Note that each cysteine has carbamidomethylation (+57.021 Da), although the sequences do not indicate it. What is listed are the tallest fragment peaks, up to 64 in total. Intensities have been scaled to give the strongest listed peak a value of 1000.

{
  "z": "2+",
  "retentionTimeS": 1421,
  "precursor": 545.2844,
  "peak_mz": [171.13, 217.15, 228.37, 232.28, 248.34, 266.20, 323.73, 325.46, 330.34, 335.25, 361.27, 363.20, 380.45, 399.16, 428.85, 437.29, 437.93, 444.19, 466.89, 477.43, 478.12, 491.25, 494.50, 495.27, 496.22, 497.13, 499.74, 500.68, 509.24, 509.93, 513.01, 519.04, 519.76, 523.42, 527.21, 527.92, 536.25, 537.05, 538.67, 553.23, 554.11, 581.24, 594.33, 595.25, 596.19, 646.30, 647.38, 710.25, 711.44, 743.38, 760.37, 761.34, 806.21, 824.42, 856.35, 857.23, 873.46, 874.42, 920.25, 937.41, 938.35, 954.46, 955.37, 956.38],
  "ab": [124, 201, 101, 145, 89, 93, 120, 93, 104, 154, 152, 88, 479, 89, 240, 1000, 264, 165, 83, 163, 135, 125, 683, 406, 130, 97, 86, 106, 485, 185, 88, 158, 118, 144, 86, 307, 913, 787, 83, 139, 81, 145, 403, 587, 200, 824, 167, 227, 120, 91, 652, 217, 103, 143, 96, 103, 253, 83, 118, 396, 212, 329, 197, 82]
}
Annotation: 266.20 (y2); 509.24 (y4); 646.30 (y5); 323.73 (y5²⁺); 760.37 (y6); 873.46 (y7); 437.29 (y7²⁺); 217.15 (b2); 444.19 (b4); 581.24 (b5); 710.25 (b6); 824.42 (b7); 937.41 (b8); 363.20 (y3-NH3); 491.25 (y4-H2O); 743.38 (y6-NH3); 536.25 (precursor-H2O²⁺); 647.38 (y5 iso1); 711.44 (b6 iso1); 761.34 (y6 iso1); 874.42 (y7 iso1); 938.35 (b8 iso1)
First choice: TDLNHENLK(+6) 0.99
Elemental formula: C39[13C]6H74N14O17; Theoretical neutral mass: 1088.5558 Da; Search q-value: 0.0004; Species: Mus musculus; Precursor neutral mass: 1088.554 Da; Order not shown by the fragments: T1-D2

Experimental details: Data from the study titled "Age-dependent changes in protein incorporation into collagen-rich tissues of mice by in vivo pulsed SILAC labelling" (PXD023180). The sample derives from Mus musculus. Sample details: treatment: pulsed SILAC heavy lysine diet. The digesting enzyme was trypsin. Note that fragmentation was by CID. Fragment masses are of low resolution, good to about 0.5 m/z.